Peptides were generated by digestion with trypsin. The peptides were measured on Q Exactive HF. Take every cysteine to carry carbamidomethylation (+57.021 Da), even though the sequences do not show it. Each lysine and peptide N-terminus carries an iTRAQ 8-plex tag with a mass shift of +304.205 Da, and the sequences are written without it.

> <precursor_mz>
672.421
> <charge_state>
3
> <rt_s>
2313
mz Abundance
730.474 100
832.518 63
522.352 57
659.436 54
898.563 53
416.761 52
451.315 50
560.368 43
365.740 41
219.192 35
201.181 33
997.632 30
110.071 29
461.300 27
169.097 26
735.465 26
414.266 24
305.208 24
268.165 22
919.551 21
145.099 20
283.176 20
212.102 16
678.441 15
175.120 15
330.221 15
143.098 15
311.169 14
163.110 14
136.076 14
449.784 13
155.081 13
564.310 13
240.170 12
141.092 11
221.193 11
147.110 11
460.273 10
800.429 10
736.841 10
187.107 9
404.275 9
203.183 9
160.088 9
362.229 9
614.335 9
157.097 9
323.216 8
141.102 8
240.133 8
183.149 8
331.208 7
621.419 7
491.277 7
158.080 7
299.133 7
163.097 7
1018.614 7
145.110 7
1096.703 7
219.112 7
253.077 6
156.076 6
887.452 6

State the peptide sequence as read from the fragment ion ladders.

The uncharged mass of the precursor at m/z 672.421 (3+) is 2014.241 Da.

The y ladder begins at 19.018 (water plus a proton) and is read from the C-terminus:
y1 451.315: +432.297 = K(+304.21)
y2 522.352: +71.037 = A
y3 621.419: +99.067 = V
y4 678.441: +57.022 = G
y5 735.465: +57.024 = G
y6 832.518: +97.053 = P
y7 919.551: +87.033 = S
y8 1018.614: +99.063 = V
Step from the final y ion to the whole peptide (MH+): 996.63 = residues left unassigned

b ladder, read from the N-terminal end, beginning with a proton (1.007):
b1 362.229: +361.222 = G with the terminal +304.21
b2 461.300: +99.071 = V
b3 560.368: +99.068 = V
b4 659.436: +99.068 = V
b5 730.474: +71.038 = A
b7 898.563: +168.089 = a mass that would fit A + P
b8 997.632: +99.069 = V
b9 1096.703: +99.071 = V

The steps fix GVVVA[gap 168.089]VVSPGGVAK, where a mass stands for residues that they leave open.

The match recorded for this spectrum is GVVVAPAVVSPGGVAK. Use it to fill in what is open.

PA weighs 168.090, for the gap of 168.089.
Peptide mass: 2014.240 Da (calculated).

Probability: 0.99
Assigned peaks: 451.315 = y1, 522.352 = y2, 621.419 = y3, 678.441 = y4, 735.465 = y5, 832.518 = y6, 416.761 = y6²⁺, 919.551 = y7, 460.273 = y7²⁺, 1018.614 = y8, 362.229 = b1, 461.300 = b2, 560.368 = b3, 659.436 = b4, 730.474 = b5, 898.563 = b7, 997.632 = b8, 1096.703 = b9, 331.208 = y4-NH3²⁺, 141.102 = int. AP-CO, 155.081 = int. PG, 157.097 = int. GV, 169.097 = int. AP, 187.107 = int. VS, 212.102 = int. PGG, 240.133 = int. APA, 268.165 = int. VAP, 299.133 = int. SPGG, 311.169 = int. PGGV